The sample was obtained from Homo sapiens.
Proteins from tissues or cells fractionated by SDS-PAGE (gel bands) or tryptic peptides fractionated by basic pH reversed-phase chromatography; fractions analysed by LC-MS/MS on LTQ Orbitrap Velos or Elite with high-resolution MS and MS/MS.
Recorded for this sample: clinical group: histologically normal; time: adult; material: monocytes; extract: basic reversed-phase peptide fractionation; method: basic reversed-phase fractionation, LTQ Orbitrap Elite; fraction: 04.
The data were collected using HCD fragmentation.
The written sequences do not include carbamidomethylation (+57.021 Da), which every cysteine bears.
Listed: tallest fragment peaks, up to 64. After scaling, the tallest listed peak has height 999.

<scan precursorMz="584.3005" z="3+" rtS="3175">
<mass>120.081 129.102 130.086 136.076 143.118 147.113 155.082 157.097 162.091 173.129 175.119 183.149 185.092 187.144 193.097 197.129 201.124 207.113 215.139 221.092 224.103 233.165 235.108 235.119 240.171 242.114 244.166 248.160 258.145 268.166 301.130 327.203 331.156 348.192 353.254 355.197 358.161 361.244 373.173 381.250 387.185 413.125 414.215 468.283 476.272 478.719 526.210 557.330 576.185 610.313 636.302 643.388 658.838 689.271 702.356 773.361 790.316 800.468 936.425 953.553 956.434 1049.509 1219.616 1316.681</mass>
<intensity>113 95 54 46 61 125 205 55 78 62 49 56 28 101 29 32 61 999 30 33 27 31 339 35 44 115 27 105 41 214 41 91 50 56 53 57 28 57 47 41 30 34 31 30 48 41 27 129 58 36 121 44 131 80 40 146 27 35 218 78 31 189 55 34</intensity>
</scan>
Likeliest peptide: SFLSPGIIYHCDLTK (confidence 99%)
Modified residues: only the fixed ones; Calculated monoisotopic mass: 1749.8760 Da; Matched intensity: 77%; Taxon: Homo sapiens; Precursor neutral mass: 1749.880 Da
Peak identities:
120.081  immonium F
129.102  y1-18
130.086  y1-17
136.076  immonium Y
147.113  y1
155.082  int. PG
157.097  int. SP-28
173.129  int. LS-28
185.092  int. SP
187.144  int. LT-28
197.129  int. LT-18
201.124  int. LS
207.113  a2
215.139  int. LT
224.103  int. SPG-18
235.108  b2
242.114  int. SPG
248.160  y2
268.166  int. PGI
301.130  int. YH
348.192  b3
355.197  int. LSPG
361.244  y3
381.250  int. PGII
387.185  y6^2
413.125  int. HCD
414.215  int. IYH
476.272  y4
526.210  int. HCDL
576.185  int. YHCD
610.313  y10^2
636.302  y5
658.838  y11^2
702.356  y12^2
773.361  y6
936.425  y7
1049.509  y8
1219.616  y10